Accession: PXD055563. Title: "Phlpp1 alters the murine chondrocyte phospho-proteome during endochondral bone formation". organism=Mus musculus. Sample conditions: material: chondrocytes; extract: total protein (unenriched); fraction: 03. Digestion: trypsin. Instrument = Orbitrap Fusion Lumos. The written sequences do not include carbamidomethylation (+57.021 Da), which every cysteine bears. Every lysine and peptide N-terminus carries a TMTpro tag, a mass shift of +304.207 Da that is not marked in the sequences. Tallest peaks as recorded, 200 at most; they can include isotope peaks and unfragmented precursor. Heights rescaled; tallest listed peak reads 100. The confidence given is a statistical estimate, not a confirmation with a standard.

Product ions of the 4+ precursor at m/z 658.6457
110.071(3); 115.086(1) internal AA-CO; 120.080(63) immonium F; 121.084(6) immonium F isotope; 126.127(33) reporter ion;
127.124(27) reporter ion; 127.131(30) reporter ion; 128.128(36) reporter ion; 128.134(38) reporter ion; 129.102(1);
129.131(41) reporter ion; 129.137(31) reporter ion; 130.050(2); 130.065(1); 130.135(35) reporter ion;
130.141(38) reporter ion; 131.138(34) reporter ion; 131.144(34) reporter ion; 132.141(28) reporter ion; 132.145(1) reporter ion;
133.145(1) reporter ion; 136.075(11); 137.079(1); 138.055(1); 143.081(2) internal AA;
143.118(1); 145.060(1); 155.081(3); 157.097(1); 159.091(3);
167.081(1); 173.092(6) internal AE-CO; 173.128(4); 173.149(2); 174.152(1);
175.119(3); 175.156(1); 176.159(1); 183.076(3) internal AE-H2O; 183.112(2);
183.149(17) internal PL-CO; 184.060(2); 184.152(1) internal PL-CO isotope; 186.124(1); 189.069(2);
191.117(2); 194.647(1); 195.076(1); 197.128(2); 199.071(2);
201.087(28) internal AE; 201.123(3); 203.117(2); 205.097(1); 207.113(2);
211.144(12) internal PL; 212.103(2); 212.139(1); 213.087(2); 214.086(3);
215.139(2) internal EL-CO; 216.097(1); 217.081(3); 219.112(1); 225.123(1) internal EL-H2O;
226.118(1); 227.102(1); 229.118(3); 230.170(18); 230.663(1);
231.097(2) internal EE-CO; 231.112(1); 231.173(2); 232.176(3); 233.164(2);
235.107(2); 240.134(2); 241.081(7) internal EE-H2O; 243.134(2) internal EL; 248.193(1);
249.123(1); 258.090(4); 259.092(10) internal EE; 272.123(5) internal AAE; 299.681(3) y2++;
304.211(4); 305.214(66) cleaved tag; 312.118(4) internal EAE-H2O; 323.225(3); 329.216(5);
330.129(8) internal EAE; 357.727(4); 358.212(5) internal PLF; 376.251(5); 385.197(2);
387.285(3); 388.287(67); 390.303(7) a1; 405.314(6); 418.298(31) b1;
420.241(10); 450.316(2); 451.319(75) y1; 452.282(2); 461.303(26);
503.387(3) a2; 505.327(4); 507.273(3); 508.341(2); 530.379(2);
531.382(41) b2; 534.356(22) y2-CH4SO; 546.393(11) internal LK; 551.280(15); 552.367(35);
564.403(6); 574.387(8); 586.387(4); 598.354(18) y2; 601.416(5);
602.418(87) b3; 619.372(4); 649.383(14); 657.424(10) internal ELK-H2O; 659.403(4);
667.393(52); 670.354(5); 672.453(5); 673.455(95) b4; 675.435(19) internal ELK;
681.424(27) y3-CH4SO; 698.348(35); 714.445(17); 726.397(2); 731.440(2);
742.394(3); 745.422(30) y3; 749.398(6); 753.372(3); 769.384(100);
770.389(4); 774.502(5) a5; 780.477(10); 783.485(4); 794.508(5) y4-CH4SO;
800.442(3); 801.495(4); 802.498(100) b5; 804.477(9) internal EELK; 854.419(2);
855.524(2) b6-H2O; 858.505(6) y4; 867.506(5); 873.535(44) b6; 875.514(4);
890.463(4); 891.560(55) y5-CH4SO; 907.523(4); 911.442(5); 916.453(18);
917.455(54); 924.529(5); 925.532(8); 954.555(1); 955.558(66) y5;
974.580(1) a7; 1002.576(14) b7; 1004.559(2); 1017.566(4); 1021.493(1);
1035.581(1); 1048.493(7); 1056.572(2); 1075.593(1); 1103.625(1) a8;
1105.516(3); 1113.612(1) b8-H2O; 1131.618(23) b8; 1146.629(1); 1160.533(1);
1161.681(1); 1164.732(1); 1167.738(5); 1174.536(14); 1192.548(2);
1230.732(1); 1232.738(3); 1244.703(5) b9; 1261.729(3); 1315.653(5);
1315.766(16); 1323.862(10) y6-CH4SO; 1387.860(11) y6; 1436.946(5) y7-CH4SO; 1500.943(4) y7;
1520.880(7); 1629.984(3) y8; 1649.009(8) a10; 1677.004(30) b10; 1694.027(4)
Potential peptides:
#1 LLAAEAEELKPLFM(ox)K | 0.99
Modified residues: oxidation on M14
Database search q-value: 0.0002
Source protein: Sterol O-acyltransferase 1 (Soat1, Q61263)
Measured neutral mass: 2630.554 Da
Residues the ladder does not order: none
Further peaks fit a co-eluting peptide: DMFAFMGSLDTK/3 at m/z 657.68, with 551.280: b2; 552.367: y2; 667.393: y3; 698.348: b3; 769.384: b4; 780.477: y4; 867.506: y5; 916.453: b5; 924.529: y6